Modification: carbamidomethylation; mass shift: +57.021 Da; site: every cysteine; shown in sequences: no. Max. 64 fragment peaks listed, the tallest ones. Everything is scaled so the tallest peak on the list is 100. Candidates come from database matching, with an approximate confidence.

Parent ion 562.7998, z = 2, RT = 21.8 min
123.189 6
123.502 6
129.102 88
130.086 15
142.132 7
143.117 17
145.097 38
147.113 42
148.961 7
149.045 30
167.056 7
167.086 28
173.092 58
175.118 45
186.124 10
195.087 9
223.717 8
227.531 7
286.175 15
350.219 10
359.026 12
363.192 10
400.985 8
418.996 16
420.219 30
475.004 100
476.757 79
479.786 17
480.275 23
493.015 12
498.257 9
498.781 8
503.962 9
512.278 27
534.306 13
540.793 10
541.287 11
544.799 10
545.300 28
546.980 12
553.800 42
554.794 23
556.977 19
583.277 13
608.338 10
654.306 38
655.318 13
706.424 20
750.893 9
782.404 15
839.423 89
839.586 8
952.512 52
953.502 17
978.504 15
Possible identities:
- TAIGKAGYTDK [0.99]
Mods: none; Molecular formula: C49H81N13O17; Precursor error: -2.0 ppm; Matched intensity: 53%; Cleavages seen: 8 of 10; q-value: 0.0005; From protein: Alpha-enolase (ENO1, P06733); Residues: 229-239; Organism: Homo sapiens
Labelled peaks:
123.189 6 ?
123.502 6 ?
129.102 88 y1-18
130.086 15 y1-17
142.132 7 ?
143.117 17 ?
145.097 38 a2
147.113 42 y1
148.961 7 ?
149.045 30 ?
167.056 7 ?
167.086 28 ?
173.092 58 b2
175.118 45 ?
186.124 10 internal GK
195.087 9 ?
223.717 8 ?
227.531 7 ?
286.175 15 b3
350.219 10 ?
359.026 12 ?
363.192 10 y3
400.985 8 ?
418.996 16 ?
420.219 30 y8^2
475.004 100 ?
476.757 79 y9^2
479.786 17 ?
480.275 23 ?
493.015 12 ?
498.257 9 ?
498.781 8 ?
503.962 9 ?
512.278 27 y10^2
534.306 13 ?
540.793 10 ?
541.287 11 ?
544.799 10 ?
545.300 28 ?
546.980 12 ?
553.800 42 precursor-18^2
554.794 23 ?
556.977 19 ?
583.277 13 y5
608.338 10 ?
654.306 38 y6
655.318 13 ?
706.424 20 ?
750.893 9 ?
782.404 15 y7
839.423 89 y8
839.586 8 ?
952.512 52 y9
953.502 17 ?
978.504 15 b10

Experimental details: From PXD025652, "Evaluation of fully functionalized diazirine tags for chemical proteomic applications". The sample material stems from Homo sapiens. Photo-affinity labeling with fully functionalized diazirine tags was used to compare the proteins captured by different tags and probes in human cells. Labeled proteins were enriched on streptavidin and quantified by TMT 10-plex proteomics. Protein cleavage by trypsin. Mass spectrometer Orbitrap Fusion Lumos, fragmentation HCD.